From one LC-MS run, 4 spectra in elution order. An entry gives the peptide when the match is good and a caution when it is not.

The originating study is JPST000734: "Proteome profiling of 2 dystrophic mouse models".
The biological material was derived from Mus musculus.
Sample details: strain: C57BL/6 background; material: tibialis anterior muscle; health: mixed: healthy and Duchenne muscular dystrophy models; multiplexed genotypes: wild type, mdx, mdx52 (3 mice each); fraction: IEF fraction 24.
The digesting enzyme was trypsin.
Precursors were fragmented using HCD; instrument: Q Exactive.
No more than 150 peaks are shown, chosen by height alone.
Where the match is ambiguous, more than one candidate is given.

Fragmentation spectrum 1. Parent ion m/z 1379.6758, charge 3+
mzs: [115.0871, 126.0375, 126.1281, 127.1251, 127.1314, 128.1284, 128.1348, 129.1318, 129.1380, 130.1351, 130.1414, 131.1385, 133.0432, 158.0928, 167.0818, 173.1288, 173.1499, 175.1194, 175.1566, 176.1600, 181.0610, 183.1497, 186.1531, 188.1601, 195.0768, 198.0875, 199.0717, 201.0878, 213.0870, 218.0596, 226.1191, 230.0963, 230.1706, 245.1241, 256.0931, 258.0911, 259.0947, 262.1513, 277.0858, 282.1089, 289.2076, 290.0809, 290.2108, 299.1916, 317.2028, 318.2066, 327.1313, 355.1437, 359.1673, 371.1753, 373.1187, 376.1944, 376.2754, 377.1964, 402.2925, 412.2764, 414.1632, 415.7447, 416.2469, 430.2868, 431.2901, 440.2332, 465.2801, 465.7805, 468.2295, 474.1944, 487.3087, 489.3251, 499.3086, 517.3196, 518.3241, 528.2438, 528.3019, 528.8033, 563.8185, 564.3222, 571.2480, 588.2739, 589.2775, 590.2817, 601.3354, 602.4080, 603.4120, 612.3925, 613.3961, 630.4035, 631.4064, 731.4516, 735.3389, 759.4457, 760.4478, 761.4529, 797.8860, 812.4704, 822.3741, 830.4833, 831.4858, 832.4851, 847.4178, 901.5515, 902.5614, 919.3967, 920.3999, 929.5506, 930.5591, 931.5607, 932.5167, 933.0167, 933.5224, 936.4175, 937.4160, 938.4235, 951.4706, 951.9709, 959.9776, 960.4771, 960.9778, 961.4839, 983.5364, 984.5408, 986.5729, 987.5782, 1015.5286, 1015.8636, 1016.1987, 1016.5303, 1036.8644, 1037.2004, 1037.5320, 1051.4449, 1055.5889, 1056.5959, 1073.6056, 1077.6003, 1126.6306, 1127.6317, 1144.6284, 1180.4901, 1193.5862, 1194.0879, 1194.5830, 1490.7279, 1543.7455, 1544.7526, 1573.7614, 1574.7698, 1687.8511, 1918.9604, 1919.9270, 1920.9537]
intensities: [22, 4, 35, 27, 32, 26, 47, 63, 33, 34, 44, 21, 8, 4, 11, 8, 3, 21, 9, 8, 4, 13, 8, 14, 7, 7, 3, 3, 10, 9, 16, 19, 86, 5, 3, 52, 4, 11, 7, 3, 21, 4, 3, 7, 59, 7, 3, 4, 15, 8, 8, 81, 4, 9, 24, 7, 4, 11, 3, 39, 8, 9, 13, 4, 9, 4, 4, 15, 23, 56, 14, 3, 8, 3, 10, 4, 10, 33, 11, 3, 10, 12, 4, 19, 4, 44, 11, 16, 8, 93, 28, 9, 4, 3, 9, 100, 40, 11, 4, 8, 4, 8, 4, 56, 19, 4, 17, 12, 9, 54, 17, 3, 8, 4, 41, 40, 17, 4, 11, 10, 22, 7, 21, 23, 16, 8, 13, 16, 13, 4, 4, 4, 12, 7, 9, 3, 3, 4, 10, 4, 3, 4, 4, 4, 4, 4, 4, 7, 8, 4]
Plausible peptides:
1. [TMT6plex]-SISLEAVGSAGC[Carbamidomethyl]EM[Oxidation]LPC[Carbamidomethyl]PIPQVGK[TMT6plex]EDNSFPDNSR isolated at M+1, confident, 98%
Calculated mass: 4135.0066 Da | Explained intensity: 81% | Neutral mass: 4136.006 Da (M+1 peak)
Explained peaks:
- reporter ion, 126.1281
- reporter ion, 127.1251
- reporter ion, 127.1314
- reporter ion, 128.1284
- reporter ion, 128.1348
- reporter ion, 129.1318
- reporter ion, 129.1380
- reporter ion, 130.1351
- reporter ion, 130.1414
- reporter ion, 131.1385
- immonium C(cam), 133.0432
- y1-NH3, 158.0928
- y1, 175.1194
- internal EA, 201.0878
- internal PD, 213.0870
- internal GC[Carbamidomethyl], 218.0596
- internal PQ, 226.1191
- internal PC[Carbamidomethyl]-CO, 230.0963
- whole tag, 230.1706
- y2-NH3, 245.1241
- internal PC[Carbamidomethyl], 258.0911
- internal PC[Carbamidomethyl] M+1, 259.0947
- y2, 262.1513
- internal EM[Oxidation], 277.0858
- a1, 289.2076
- internal C[Carbamidomethyl]E, 290.0809
- a1 M+1, 290.2108
- b1, 317.2028
- b1 M+1, 318.2066
- internal PDN, 327.1313
- internal PC[Carbamidomethyl]P, 355.1437
- y3-NH3, 359.1673
- internal LPC[Carbamidomethyl], 371.1753
- y3, 376.1944
- y3 M+1, 377.1964
- a2, 402.2925
- b2-H2O, 412.2764
- internal PDNS, 414.1632
- b2, 430.2868
- b2 M+1, 431.2901
- internal LPC[Carbamidomethyl]P, 468.2295
- y4-NH3, 474.1944
- internal K[TMT6plex]E, 487.3087
- a3, 489.3251
- b3-H2O, 499.3086
- b3, 517.3196
- b3 M+1, 518.3241
- y5-NH3, 571.2480
- y5, 588.2739
- y5 M+1, 589.2775
- y5 M+2, 590.2817
- a4, 602.4080
- a4 M+1, 603.4120
- b4-H2O, 612.3925
- b4-H2O M+1, 613.3961
- b4, 630.4035
- b4 M+1, 631.4064
- a5, 731.4516
- y6, 735.3389
- b5, 759.4457
- b5 M+1, 760.4478
- b5 M+2, 761.4529
- y12^2, 797.8860
- b6-H2O, 812.4704
- y7, 822.3741
- b6, 830.4833
- b6 M+1, 831.4858
- b6 M+2, 832.4851
- y13^2, 847.4178
- a7, 901.5515
- a7 M+1, 902.5614
- y8-NH3, 919.3967
- y8-NH3 M+1, 920.3999
- b7, 929.5506
- b7 M+1, 930.5591
- b7 M+2, 931.5607
- y8, 936.4175
- y8 M+1, 937.4160
- y8 M+2, 938.4235
- y15-NH3^2, 951.4706
- y15-NH3^2 M+1, 951.9709
- y15^2, 959.9776
- y15^2 M+1, 960.4771
- y15^2 M+2, 960.9778
- y15^2 M+3, 961.4839
- b8, 986.5729
- b8 M+1, 987.5782
- y9, 1051.4449
- b9-H2O, 1055.5889
- b9-H2O M+1, 1056.5959
- b9, 1073.6056
- b10-H2O, 1126.6306
- b10-H2O M+1, 1127.6317
- y10, 1180.4901
- y19^2, 1193.5862
- y19^2 M+1, 1194.0879
- y19^2 M+2, 1194.5830
- b13, 1490.7279
- y15, 1918.9604

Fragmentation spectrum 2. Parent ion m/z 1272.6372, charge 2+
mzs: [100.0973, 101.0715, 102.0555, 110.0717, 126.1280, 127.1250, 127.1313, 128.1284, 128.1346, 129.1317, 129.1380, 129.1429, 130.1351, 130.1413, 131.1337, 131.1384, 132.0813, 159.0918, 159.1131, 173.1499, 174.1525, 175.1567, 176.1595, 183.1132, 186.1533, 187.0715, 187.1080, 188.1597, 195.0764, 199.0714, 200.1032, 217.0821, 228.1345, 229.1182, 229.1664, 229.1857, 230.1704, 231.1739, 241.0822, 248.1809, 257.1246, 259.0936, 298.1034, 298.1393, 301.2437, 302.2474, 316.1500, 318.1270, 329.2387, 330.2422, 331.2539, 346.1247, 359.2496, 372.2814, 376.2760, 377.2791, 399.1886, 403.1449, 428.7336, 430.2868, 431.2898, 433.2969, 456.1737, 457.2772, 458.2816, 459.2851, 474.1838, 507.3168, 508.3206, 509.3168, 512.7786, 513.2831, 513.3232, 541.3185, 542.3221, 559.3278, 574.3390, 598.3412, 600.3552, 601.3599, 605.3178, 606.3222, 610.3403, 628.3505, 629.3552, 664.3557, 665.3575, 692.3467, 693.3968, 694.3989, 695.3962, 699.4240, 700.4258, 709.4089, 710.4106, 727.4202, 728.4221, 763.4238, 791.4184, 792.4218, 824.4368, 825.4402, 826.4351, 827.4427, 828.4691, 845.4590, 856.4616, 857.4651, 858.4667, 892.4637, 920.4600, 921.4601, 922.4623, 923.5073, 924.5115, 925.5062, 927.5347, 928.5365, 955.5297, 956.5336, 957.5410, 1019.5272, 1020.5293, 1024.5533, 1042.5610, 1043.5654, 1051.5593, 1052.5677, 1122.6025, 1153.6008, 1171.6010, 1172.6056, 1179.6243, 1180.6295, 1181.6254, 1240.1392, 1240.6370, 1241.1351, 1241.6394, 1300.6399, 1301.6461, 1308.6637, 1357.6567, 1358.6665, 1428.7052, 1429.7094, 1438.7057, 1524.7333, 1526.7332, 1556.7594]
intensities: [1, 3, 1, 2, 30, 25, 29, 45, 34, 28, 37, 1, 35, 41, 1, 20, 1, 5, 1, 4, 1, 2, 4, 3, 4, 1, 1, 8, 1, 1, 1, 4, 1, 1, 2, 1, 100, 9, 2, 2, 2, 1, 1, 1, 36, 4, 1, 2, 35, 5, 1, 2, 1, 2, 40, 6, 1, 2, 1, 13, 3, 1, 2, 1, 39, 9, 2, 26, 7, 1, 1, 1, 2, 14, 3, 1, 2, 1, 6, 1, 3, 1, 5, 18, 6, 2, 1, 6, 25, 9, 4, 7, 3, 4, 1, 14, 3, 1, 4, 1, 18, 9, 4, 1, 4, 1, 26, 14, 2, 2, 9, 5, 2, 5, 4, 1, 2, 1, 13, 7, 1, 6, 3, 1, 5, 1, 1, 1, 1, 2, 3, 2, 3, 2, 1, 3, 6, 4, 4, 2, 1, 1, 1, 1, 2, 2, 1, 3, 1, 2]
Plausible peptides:
1. [TMT6plex]-VEM[Oxidation]SVEVSEEGAQVMWMK[TMT6plex] isolated at M+1, confident, 99%
Calculated mass: 2542.2523 Da | Explained intensity: 90% | Neutral mass: 2543.260 Da (M+1 peak)
Explained peaks:
- immonium Q, 101.0715
- immonium E, 102.0555
- reporter ion, 126.1280
- reporter ion, 127.1250
- reporter ion, 127.1313
- reporter ion, 128.1284
- reporter ion, 128.1346
- reporter ion, 129.1317
- reporter ion, 129.1380
- reporter ion, 129.1429
- reporter ion, 130.1351
- reporter ion, 130.1413
- reporter ion, 131.1337
- reporter ion, 131.1384
- immonium W, 159.0918
- internal SV-CO, 159.1131
- internal EG, 187.0715
- internal SV, 187.1080
- internal SE-H2O, 199.0714
- internal AQ, 200.1032
- internal SE, 217.0821
- internal QV, 228.1345
- internal VE, 229.1182
- whole tag, 230.1704
- whole tag M+1, 231.1739
- internal EE-H2O, 241.0822
- internal GAQ, 257.1246
- internal EE, 259.0936
- internal SVE-H2O, 298.1393
- a1, 301.2437
- a1 M+1, 302.2474
- internal SVE, 316.1500
- internal MW, 318.1270
- b1, 329.2387
- b1 M+1, 330.2422
- internal SEE, 346.1247
- y1-NH3, 359.2496
- y1, 376.2760
- y1 M+1, 377.2791
- internal SEEG, 403.1449
- a2, 430.2868
- a2 M+1, 431.2898
- b2, 458.2816
- b2 M+1, 459.2851
- y2, 507.3168
- y2 M+1, 508.3206
- b3-CH4SO, 541.3185
- b3-CH4SO M+1, 542.3221
- b3, 605.3178
- b3 M+1, 606.3222
- b4-CH4SO, 628.3505
- b4-CH4SO M+1, 629.3552
- a4, 664.3557
- a4 M+1, 665.3575
- b4, 692.3467
- y3, 693.3968
- y3 M+1, 694.3989
- y3 M+2, 695.3962
- b5-CH4SO, 727.4202
- b5-CH4SO M+1, 728.4221
- a5, 763.4238
- b5, 791.4184
- b5 M+1, 792.4218
- y4, 824.4368
- y4 M+1, 825.4402
- b6-CH4SO, 856.4616
- b6-CH4SO M+1, 857.4651
- b6-CH4SO M+2, 858.4667
- a6, 892.4637
- b6, 920.4600
- b6 M+1, 921.4601
- b6 M+2, 922.4623
- y5, 923.5073
- y5 M+1, 924.5115
- b7-CH4SO, 955.5297
- b7-CH4SO M+1, 956.5336
- b7-CH4SO M+2, 957.5410
- b7, 1019.5272
- b7 M+1, 1020.5293
- b8-CH4SO, 1042.5610
- b8-CH4SO M+1, 1043.5654
- y6, 1051.5593
- y6 M+1, 1052.5677
- y7, 1122.6025
- b9-CH4SO, 1171.6010
- b9-CH4SO M+1, 1172.6056
- y8, 1179.6243
- y8 M+1, 1180.6295
- y8 M+2, 1181.6254
- prec-CH4SO^2, 1240.1392
- prec-CH4SO^2 M+1, 1240.6370
- prec-CH4SO^2 M+2, 1241.1351
- prec-CH4SO^2 M+3, 1241.6394
- b10-CH4SO, 1300.6399
- b10-CH4SO M+1, 1301.6461
- y9, 1308.6637
- b12-CH4SO, 1428.7052
- b12-CH4SO M+1, 1429.7094
- y11, 1524.7333
- b13-CH4SO, 1556.7594

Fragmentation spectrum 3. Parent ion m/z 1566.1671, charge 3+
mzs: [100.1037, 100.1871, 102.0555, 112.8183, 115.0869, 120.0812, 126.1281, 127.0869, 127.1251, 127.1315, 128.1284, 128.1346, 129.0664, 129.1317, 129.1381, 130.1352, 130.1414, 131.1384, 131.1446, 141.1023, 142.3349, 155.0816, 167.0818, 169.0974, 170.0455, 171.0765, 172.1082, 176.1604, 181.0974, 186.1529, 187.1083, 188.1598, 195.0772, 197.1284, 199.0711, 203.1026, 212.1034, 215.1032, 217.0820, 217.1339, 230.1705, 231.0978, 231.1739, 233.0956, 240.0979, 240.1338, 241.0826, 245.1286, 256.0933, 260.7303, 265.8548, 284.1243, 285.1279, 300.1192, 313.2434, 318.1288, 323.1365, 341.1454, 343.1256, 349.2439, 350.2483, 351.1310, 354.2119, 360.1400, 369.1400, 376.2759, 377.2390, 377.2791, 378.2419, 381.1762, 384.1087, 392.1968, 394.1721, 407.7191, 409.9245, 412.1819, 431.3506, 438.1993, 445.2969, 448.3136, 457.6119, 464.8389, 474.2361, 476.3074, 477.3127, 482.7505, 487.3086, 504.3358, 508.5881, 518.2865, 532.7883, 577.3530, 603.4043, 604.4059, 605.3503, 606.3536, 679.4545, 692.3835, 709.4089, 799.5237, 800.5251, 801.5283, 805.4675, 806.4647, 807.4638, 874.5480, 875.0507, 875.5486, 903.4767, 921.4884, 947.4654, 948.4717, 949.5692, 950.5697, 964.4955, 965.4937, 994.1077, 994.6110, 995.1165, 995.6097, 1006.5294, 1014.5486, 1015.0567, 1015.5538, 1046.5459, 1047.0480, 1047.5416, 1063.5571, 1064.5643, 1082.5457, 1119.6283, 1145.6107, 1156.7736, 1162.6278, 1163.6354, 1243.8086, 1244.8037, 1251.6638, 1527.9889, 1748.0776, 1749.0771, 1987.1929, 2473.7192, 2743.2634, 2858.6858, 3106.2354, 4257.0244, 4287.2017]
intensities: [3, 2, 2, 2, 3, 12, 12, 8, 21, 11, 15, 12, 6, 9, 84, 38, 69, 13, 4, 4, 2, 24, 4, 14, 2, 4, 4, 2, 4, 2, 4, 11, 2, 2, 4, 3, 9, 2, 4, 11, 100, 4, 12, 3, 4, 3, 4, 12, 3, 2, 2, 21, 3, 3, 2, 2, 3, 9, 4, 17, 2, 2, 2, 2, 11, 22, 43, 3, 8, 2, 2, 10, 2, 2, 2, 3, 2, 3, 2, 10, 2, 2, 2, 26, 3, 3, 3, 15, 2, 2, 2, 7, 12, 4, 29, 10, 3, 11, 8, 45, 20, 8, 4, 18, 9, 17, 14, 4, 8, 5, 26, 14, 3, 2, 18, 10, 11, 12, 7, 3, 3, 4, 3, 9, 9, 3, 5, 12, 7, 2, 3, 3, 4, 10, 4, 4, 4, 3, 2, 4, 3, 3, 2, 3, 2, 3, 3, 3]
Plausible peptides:
1. [TMT6plex]-FVESRDVVMTDTSITEEQ[Deamidated]AGPGEPAAPFFISK[TMT6plex]PVVQK[TMT6plex] isolated at M+1, possible, 60%
2. [TMT6plex]-FVESRDVVMTDTSITEEQAGPGEPAAPFFISK[TMT6plex]PVVQK[TMT6plex] isolated at M+2, unlikely, 30%
Neutral mass: 4695.479 Da (M+1 peak)
Explained peaks (best match):
- immonium E, 102.0555
- immonium F, 120.0812
- reporter ion, 126.1281
- reporter ion, 127.1251
- reporter ion, 127.1315
- reporter ion, 128.1284
- reporter ion, 128.1346
- reporter ion, 129.1317
- reporter ion, 129.1381
- reporter ion, 130.1352
- reporter ion, 130.1414
- reporter ion, 131.1384
- reporter ion, 131.1446
- internal GPG, 212.1034
- whole tag, 230.1705
- whole tag M+1, 231.1739
- internal PAA, 240.1338
- internal PGE, 284.1243
- internal PGE M+1, 285.1279
- internal TDT-H2O, 300.1192
- internal TDT, 318.1288
- internal GPGE, 341.1454
- a1, 349.2439
- a1 M+1, 350.2483
- internal TEE, 360.1400
- y1, 376.2759
- b1, 377.2390
- y1 M+1, 377.2791
- b1 M+1, 378.2419
- internal PGEP, 381.1762
- internal PFF, 392.1968
- a2, 448.3136
- b2, 476.3074
- b2 M+1, 477.3127
- y2-NH3, 487.3086
- y2, 504.3358
- a3, 577.3530
- y3, 603.4043
- y3 M+1, 604.4059
- b3, 605.3503
- b3 M+1, 606.3536
- b4, 692.3835
- y5, 799.5237
- y5 M+1, 800.5251
- y5 M+2, 801.5283
- y11^2, 874.5480
- y11^2 M+1, 875.0507
- y11^2 M+2, 875.5486
- b15-NH3^2, 947.4654
- internal PFFISK[TMT6plex], 949.5692
- internal PFFISK[TMT6plex] M+1, 950.5697
- y14^2, 994.1077
- y14^2 M+1, 994.6110
- y14^2 M+2, 995.1165
- y14^2 M+3, 995.6097
- y6, 1156.7736
- y7, 1243.8086
- y7 M+1, 1244.8037
- y11, 1748.0776
- y11 M+1, 1749.0771
- y14, 1987.1929

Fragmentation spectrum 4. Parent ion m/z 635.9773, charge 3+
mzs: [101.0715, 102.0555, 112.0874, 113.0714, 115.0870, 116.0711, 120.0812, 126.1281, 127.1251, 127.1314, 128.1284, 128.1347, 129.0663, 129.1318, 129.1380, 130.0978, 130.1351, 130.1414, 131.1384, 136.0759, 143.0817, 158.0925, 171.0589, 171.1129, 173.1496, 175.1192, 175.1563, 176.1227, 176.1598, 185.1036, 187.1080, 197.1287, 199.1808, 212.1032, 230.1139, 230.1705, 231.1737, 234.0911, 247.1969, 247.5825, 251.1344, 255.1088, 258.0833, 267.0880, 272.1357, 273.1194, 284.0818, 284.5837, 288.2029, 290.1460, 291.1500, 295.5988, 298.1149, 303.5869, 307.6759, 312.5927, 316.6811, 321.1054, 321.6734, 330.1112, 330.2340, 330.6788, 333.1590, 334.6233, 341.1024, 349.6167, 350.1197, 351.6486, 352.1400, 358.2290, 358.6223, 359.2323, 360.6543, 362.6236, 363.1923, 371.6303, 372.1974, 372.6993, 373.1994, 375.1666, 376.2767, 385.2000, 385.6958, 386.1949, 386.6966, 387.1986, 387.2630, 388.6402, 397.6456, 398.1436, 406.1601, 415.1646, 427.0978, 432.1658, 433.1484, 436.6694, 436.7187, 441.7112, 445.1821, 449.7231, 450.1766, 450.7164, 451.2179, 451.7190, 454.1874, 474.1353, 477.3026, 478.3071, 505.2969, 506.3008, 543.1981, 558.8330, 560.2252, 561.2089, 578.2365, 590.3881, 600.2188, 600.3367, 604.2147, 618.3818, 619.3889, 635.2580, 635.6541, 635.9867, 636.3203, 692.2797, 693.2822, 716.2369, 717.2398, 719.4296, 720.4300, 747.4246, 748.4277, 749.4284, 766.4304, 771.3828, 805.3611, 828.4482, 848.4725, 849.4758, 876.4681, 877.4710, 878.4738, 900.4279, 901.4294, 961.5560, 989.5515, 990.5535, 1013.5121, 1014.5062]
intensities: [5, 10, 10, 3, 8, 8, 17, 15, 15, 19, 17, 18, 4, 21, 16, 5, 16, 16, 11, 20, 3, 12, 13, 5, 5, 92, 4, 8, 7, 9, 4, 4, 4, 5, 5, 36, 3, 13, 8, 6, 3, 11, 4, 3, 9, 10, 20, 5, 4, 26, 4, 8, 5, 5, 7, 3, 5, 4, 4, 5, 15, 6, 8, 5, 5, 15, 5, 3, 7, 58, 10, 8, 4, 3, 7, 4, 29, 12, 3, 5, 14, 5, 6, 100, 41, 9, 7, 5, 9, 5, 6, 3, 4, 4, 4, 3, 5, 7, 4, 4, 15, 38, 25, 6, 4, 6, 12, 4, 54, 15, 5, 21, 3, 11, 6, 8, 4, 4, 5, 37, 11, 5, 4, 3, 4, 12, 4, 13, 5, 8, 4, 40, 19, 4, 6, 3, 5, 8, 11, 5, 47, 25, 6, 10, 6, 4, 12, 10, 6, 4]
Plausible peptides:
1. [TMT6plex]-QFLEELLTTQC[Carbamidomethyl]DR + an aluminium ion in place of three protons (+23.958 Da) (site open), probable, 90%
Neutral mass: 1904.910 Da
Explained peaks:
- immonium Q, 101.0715
- immonium E, 102.0555
- immonium R-NH3, 112.0874
- immonium F, 120.0812
- reporter ion, 126.1281
- reporter ion, 127.1251
- reporter ion, 127.1314
- reporter ion, 128.1284
- reporter ion, 128.1347
- reporter ion, 129.1318
- reporter ion, 129.1380
- reporter ion, 130.1351
- reporter ion, 130.1414
- reporter ion, 131.1384
- y1-NH3, 158.0925
- y1, 175.1192
- y1 M+1, 176.1227
- whole tag, 230.1705
- whole tag M+1, 231.1737
- y2-H2O, 272.1357
- y2-NH3, 273.1194
- y2, 290.1460
- y2 M+1, 291.1500
- a1, 330.2340
- b1, 358.2290
- b1 M+1, 359.2323
- y3-H2O, 432.1658
- y3-NH3, 433.1484
- y3, 450.1766
- a2, 477.3026
- a2 M+1, 478.3071
- b2, 505.2969
- b2 M+1, 506.3008
- y4-H2O, 560.2252
- y4-NH3, 561.2089
- y4, 578.2365
- a3, 590.3881
- b3, 618.3818
- b3 M+1, 619.3889
- b4, 771.3828
- b5, 900.4279
- b5 M+1, 901.4294
- b6, 1013.5121